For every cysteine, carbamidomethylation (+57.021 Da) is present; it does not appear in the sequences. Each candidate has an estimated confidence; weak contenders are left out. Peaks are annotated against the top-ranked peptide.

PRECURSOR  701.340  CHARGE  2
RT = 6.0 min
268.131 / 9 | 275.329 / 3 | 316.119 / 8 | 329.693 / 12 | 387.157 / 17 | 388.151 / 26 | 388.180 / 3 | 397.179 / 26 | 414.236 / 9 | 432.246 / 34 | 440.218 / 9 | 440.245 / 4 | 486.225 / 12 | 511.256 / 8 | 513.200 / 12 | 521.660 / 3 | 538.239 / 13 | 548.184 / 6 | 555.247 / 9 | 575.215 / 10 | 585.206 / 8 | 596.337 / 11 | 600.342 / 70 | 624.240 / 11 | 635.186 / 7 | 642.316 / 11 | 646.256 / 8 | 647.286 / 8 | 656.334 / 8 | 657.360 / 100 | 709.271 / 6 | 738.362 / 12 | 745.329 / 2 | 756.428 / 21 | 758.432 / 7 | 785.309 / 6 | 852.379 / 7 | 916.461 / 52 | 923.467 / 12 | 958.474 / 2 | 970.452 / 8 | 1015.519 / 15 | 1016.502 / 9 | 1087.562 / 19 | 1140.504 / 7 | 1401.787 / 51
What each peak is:
y7	657.360
y6	600.342
y9	916.461
y4	432.246
y8	756.428
b4	387.157
y10	1015.519
b5	486.225
y4-H2O	414.236
b10	970.452
b6	646.256
b3	316.119
b7	745.329
Top candidate: ADEAVCVGPAPTSK
Conf.: 99%
Mods: only the fixed ones
Chemical formula: C58H96N16O22S
Matched intensity: 50%
Protein match: Propionyl-CoA carboxylase alpha chain, mitochondrial (Pcca, Q91ZA3)
Position in protein: 102-115
Precursor neutral mass: 1400.665 Da

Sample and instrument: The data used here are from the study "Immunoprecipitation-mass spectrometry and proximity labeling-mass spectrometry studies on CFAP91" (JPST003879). The sample was taken from Mus musculus. The study asks which proteins interact with or lie close to the radial spoke 3 protein CFAP91 in mouse testis and sperm. Testis lysates from wild-type mice and from Cfap91 knockout mice rescued with a CFAP91-BioID2-3xFLAG transgene were immunoprecipitated with anti-FLAG. Sperm from the same genotypes were biotin-labelled and streptavidin pull-downs were analysed by LC-MS/MS. The protease here was trypsin.